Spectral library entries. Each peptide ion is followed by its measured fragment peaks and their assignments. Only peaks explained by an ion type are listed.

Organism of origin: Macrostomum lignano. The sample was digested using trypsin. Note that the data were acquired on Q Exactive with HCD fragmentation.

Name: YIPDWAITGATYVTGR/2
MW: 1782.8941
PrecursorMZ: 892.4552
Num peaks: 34
136.076 506 immonium Y
158.092 21 y1-NH3
159.092 386 immonium W
175.119 100 y1
185.092 111 internal PD-CO
185.128 19 internal AI
213.087 553 internal PD
215.139 17 internal IT
230.114 39 internal TGA
230.129 44 internal WA-CO
232.141 23 y2
249.160 500 a2
258.124 146 internal WA
274.119 18 internal DW-CO
277.155 105 b2
302.113 62 internal DW
333.188 123 y3
371.207 50 internal WAI
373.151 45 internal DWA
399.167 558 internal PDW
432.257 56 y4
470.204 694 internal PDWA
583.289 105 internal PDWAI
595.320 76 y5
696.369 141 y6
767.407 124 y7
824.427 483 y8
907.459 17 y9-H2O
925.475 999 y9
1038.559 487 y10
1109.597 367 y11
1295.679 140 y12
1410.696 61 y13
1507.756 225 y14
Confidence in the match: 99%

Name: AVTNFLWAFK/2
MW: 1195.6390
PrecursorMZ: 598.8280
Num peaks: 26
120.081 284 immonium F
129.103 73 y1-H2O
130.086 78 y1-NH3
143.118 999 a2
147.113 168 y1
159.092 78 immonium W
171.113 281 b2
216.098 255 internal TN
254.150 35 b3-H2O
258.124 78 internal WA
262.119 26 internal NF
272.160 22 b3
276.169 27 y2-H2O
294.182 237 y2
300.171 31 internal LW
363.167 183 internal TNF
365.219 206 y3
371.210 33 internal LWA
375.203 84 internal NFL
476.251 36 internal TNFL
518.276 36 internal FLWA
551.299 293 y4
664.381 116 y5
811.449 113 y6
925.492 76 y7
1026.543 130 y8
Confidence in the match: 99%

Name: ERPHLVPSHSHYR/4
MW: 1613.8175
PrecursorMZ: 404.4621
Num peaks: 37
110.072 999 immonium H
136.076 548 immonium Y
157.097 72 internal PS-CO
175.119 223 y1
185.092 82 internal PS
197.103 41 internal SH-CO
225.098 167 internal SH
238.123 92 y3++
251.630 43 b4-H2O++
260.635 260 b4++
269.125 88 b2-NH3
281.640 96 y4++
286.151 86 b2
317.177 214 b5++
321.156 38 y2-NH3
338.182 207 y2
341.165 133 y5-H2O++
350.170 144 y5++
366.712 75 b6++
384.681 80 y6-H2O++
393.686 155 y6++
433.206 133 y7-H2O++
442.213 385 y7++
475.243 230 y3
491.748 45 y8++
492.269 105 a4
502.253 84 b4-H2O
520.264 786 b4
544.265 45 y4-H2O
562.274 444 y4
605.356 75 a5
633.347 162 b5
699.333 113 y5
704.420 42 a6
732.417 116 b6
786.366 154 y6
883.419 78 y7
Confidence in the match: 99%

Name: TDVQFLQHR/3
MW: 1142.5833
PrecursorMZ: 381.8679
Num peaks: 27
101.071 592 immonium Q
110.071 212 immonium H
112.087 73 immonium R-NH3
120.081 787 immonium F
158.092 120 y1-NH3
175.119 902 y1
187.108 999 internal DV-CO
189.087 442 a2
199.071 75 b2-H2O
215.102 206 internal DV
217.082 418 b2
228.134 342 internal VQ
248.139 106 internal QF-CO
276.134 81 internal QF
295.151 115 y2-NH3
312.177 442 y2
343.160 139 internal DVQ
350.697 86 y5++
406.216 273 y6-NH3++
423.208 140 y3-NH3
440.236 586 y3
536.288 73 y4-NH3
553.320 507 y4
683.362 64 y5-NH3
700.388 812 y5
811.420 184 y6-NH3
828.446 257 y6
Confidence in the match: 99%

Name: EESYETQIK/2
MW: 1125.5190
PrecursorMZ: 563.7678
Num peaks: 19
101.072 110 immonium Q
102.056 112 a1
129.103 402 y1-H2O
130.086 309 y1-NH3
136.076 999 immonium Y
147.113 459 y1
231.098 250 a2
241.082 130 b2-H2O
242.187 35 y2-H2O
259.093 40 b2
260.197 244 y2
341.146 80 internal ETQ-H2O
359.157 99 internal ETQ
371.229 67 y3-NH3
489.303 190 y4
600.336 95 y5-H2O
618.348 255 y5
781.410 42 y6
868.442 117 y7
Confidence in the match: 99%